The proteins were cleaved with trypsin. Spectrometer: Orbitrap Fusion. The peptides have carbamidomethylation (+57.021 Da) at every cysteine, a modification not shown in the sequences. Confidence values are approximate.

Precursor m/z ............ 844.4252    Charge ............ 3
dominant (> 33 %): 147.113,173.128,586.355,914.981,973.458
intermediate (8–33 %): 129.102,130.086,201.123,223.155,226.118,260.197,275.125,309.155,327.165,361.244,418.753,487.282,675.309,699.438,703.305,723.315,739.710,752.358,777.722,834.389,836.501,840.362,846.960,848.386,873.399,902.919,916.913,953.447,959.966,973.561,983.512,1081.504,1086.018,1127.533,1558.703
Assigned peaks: 129.102 y1-H2O | 130.086 y1-NH3 | 147.113 y1 | 173.128 a2 | 201.123 b2 | 226.118 internal PQ | 260.197 y2 | 275.125 internal HH | 309.155 internal PQT-H2O | 327.165 internal PQT | 361.244 y3 | 418.753 y7++ | 487.282 y8++ | 586.355 y5 | 675.309 a6 | 699.438 y6 | 703.305 b6 | 723.315 b12++ | 777.722 y19+++ | 836.501 y7 | 840.362 b7 | 848.386 b14++ | 914.981 y15++ | 916.913 b15++ | 953.447 b8 | 973.458 b16++ | 973.561 y8 | 983.512 y16++ | 1081.504 b9 | 1086.018 b18++ | 1127.533 b19-H2O++ | 1558.703 b13
First choice: SLDSYHHLQCFGIHHLPQTIK [99%]
Mods: only the fixed ones; Calculated monoisotopic mass: 2530.2539 Da; Precursor error: -0.1 ppm; Bonds covered: 14 of 20